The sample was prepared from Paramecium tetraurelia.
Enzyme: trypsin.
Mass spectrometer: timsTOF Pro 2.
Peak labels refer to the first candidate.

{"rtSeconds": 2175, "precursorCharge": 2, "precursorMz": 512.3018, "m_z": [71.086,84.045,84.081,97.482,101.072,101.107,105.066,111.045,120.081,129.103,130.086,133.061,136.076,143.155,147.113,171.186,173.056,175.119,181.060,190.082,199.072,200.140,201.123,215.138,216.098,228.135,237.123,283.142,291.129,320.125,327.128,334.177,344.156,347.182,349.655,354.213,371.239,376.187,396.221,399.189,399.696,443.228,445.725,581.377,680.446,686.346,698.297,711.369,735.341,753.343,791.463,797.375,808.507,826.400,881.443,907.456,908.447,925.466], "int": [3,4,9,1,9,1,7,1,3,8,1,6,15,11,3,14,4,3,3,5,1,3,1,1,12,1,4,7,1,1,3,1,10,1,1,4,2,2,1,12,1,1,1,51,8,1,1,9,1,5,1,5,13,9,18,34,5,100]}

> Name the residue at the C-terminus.
R (arginine).

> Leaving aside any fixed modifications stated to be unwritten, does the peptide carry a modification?
No modifications to list.

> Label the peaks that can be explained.
175.119 is y1+ | 371.239 is y3+ | 581.377 is y5+ | 680.446 is y6+ | 808.507 is y7+ | 216.098 is b2+ | 344.156 is b3+ | 443.228 is b4+ | 354.213 is y3-NH3+ | 199.072 is b2-NH3+ | 327.128 is b3-NH3+ | 84.045 is Q-NH3 immonium | 101.072 is Q immonium

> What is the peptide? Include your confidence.
SQQVPLPVR
Est. probability: 99%
Other candidates: -

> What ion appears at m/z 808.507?
That's y7+ at m/z 808.507, in other words the last 7 residues (QVPLPVR), charge 1+.

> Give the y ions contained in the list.
y1, y3, y5, y6 and y7.